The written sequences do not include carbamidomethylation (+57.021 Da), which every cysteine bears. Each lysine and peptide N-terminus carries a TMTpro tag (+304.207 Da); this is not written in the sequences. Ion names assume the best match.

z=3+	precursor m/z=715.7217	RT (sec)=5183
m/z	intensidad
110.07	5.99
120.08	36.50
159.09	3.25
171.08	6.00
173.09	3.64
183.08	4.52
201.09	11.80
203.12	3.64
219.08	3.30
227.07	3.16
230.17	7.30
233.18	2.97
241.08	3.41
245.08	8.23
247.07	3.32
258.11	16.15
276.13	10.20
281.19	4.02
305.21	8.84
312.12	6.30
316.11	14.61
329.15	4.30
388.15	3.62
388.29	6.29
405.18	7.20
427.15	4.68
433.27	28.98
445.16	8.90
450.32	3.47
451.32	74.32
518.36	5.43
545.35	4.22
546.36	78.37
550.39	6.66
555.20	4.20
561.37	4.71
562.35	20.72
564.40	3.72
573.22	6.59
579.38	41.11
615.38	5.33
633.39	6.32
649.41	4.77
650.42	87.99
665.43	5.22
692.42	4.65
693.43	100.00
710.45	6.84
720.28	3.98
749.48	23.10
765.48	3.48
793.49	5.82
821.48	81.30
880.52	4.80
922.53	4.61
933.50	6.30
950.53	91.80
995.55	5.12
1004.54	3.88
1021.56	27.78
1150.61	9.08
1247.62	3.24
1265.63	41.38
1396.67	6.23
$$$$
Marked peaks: 451.32 = y1 | 579.38 = y2 | 650.42 = y3 | 749.48 = y4 | 880.52 = y5 | 995.55 = y6 | 433.27 = b1 | 546.36 = b2 | 693.43 = b3 | 821.48 = b4 | 950.53 = b5 | 1021.56 = b6 | 1150.61 = b7 | 1265.63 = b8 | 1396.67 = b9 | 561.37 = y2-H2O | 562.35 = y2-NH3 | 633.39 = y3-NH3 | 933.50 = b5-NH3 | 1004.54 = b6-NH3 | 1247.62 = b8-H2O | 518.36 = a2 | 665.43 = a3 | 793.49 = a4 | 922.53 = a5 | 173.09 = internal EA-CO | 183.08 = internal EA-H2O | 201.09 = internal EA | 219.08 = internal DM-CO | 227.07 = internal ED-H2O | 245.08 = internal ED | 247.07 = internal DM | 258.11 = internal QE | 276.13 = internal FQ | 316.11 = internal AED | 329.15 = internal QEA | 405.18 = internal FQE | 445.16 = internal EAED | 120.08 = imm F | 305.21 = cleaved tag
Possible peptides:
1. QIFQEAEDMVAQK, 0.99
Monoisotopic mass: 2144.1433 Da; Precursor mass error: -0.0 ppm; Explained intensity: 89%; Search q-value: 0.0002; Neutral mass: 2144.143 Da; Residues the ladder does not order: none

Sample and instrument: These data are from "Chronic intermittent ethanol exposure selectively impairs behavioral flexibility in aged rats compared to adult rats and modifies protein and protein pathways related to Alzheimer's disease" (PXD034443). The sample material stems from Rattus norvegicus. Sample conditions: material: hippocampus; time: young adult (8 weeks old at start); tmt mix: ethanol gavage and water gavage rats; fraction: 23. Digestion enzyme: trypsin. Acquisition was done on Q Exactive HF.